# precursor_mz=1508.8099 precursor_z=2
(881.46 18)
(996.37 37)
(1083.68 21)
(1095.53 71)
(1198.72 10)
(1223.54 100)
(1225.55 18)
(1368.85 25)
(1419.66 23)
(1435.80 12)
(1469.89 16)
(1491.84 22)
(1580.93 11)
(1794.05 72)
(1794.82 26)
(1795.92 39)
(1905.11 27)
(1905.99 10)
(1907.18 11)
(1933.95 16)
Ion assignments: 1083.68 is y9, 1198.72 is y10 +D, 1368.85 is y12 +GL, 1469.89 is y13 +T, 1794.05 is y16 +PVQ, 881.46 is b9, 996.37 is b10 +D, 1095.53 is b11 +V, 1223.54 is b12 +Q, 1419.66 is b14 +PV, 1933.95 is b19, 1435.80 is b27^2+, 1580.93 is y14-NH3, 1905.11 is y17-NH3, 1905.99 is y17-NH3 iso1
Proposed sequence: AHVTLGC(+57.02)AADVQPVQTGLDLLEILQQVK
Probability: 0.90
PTMs: carbamidomethylation on C7; Calculated mass: 3015.6063 Da; Backbone bonds with an ion: 10 of 27; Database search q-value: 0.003; From protein: 2',3'-cyclic-nucleotide 3'-phosphodiesterase (Cnp, P13233); Protein positions: 328-355; Species: Rattus norvegicus; Residues whose order the peaks leave open: A1-A9, P13-V14, G17-L18, L20-V27

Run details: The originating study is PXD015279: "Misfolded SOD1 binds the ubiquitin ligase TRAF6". Organism: Rattus norvegicus. Antibody-coupled Dynabeads (BS3-crosslinked) incubated with spinal cord mitochondria; on-bead reduction (DTT), alkylation (iodoacetamide), trypsin digestion; nanoLC-MS/MS on an LTQ. Experimental condition: material: spinal cord mitochondria; genotype: SOD1 G93A transgenic; health: symptomatic ALS model; treatment: pull-down with anti-misfolded SOD1 antibody B8H10. For digestion, trypsin was used. Spectra were acquired on LTQ. Fragment masses are of low resolution, good to about 0.5 m/z.